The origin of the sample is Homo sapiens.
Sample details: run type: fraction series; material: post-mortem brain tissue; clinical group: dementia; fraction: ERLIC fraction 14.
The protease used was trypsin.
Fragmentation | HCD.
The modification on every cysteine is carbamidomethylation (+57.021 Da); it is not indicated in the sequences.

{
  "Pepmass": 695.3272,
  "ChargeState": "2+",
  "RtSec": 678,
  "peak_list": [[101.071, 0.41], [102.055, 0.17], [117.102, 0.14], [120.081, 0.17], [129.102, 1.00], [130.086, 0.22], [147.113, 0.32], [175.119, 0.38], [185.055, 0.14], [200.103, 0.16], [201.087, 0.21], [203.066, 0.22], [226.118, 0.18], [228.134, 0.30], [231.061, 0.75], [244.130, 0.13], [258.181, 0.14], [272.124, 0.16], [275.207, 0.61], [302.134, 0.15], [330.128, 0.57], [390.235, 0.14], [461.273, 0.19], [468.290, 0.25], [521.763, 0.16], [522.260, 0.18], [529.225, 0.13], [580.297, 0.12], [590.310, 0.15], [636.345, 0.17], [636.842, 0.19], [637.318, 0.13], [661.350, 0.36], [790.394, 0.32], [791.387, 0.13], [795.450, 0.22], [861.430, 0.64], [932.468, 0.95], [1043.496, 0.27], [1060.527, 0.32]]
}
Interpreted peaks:
  147.11 y(1)
  275.21 y(2)
  390.24 y(3)
  461.27 y(4)
  590.31 y(5)
  661.35 y(6)
  790.39 y(7)
  861.43 y(8)
  932.47 y(9)
  1060.53 y(10)
  580.30 y(11) 2+
  231.06 b(2)
  330.13 b(3)
  529.23 b(5)
  129.10 y(1)-H2O
  130.09 y(1)-NH3
  258.18 y(2)-NH3
  1043.50 y(10)-NH3
  521.76 y(10)-H2O 2+
  203.07 a(2)
  302.13 a(3)
  200.10 QA internal
  201.09 AE internal
  228.13 VQ internal
  244.13 N[+0.9840]K internal
  272.12 AAE internal
  101.07 Q immonium
  102.06 E immonium
  522.26 y(10)-H2O 2+ isotope
Best candidate: DDVQAAEAEAN[+0.9840]KK (almost certain)
Chemical formula: C56H92N16O25; Precursor mass error: -1.5 ppm; Explained intensity: 82%; Bonds covered: 11 of 12; Source protein: Neuromodulin (GAP43, P17677); Species: Homo sapiens